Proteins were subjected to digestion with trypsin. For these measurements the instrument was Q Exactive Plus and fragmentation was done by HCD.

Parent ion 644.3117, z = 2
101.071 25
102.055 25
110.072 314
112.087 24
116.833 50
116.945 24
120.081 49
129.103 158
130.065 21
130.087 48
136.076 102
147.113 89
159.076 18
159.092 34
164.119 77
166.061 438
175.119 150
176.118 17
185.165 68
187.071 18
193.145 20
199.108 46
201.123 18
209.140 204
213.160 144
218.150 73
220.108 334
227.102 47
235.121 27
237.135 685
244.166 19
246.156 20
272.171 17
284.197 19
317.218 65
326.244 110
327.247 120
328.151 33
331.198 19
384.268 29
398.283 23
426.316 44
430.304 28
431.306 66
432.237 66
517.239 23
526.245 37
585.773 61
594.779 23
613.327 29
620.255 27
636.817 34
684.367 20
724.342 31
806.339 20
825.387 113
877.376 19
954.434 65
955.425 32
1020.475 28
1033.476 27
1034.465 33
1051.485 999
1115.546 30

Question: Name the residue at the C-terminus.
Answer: Arginine, symbol R.

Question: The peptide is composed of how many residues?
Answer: 10 amino acid residues.

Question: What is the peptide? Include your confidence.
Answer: VHPETYEWAR [99%]

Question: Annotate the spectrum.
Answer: 102.055 is imm E, 110.072 is imm H, 112.087 is imm R-NH3, 136.076 is imm Y, 159.092 is imm W, 175.119 is y1, 199.108 is int. PE-CO, 209.140 is a2, 227.102 is int. PE, 235.121 is int. HP, 237.135 is b2, 246.156 is y2, 328.151 is int. PET, 432.237 is y3, 517.239 is y8-H2O^2, 526.245 is y8^2, 585.773 is y9-H2O^2, 594.779 is y9^2, 620.255 is int. PETYE, 724.342 is y5, 806.339 is int. PETYEW, 825.387 is y6, 954.434 is y7, 1033.476 is y8-H2O, 1034.465 is y8-NH3, 1051.485 is y8

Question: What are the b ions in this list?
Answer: b2.

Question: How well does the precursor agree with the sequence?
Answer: Since the calculated m/z is 644.3095, the error works out to +3.5 ppm.

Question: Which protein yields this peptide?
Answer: Transcription elongation factor SPT6 (SUPT6H, Q7KZ85), residues 1058 to 1067.

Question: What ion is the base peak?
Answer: m/z 1051.485: y8, the last 8 residues (PETYEWAR), charge 1+.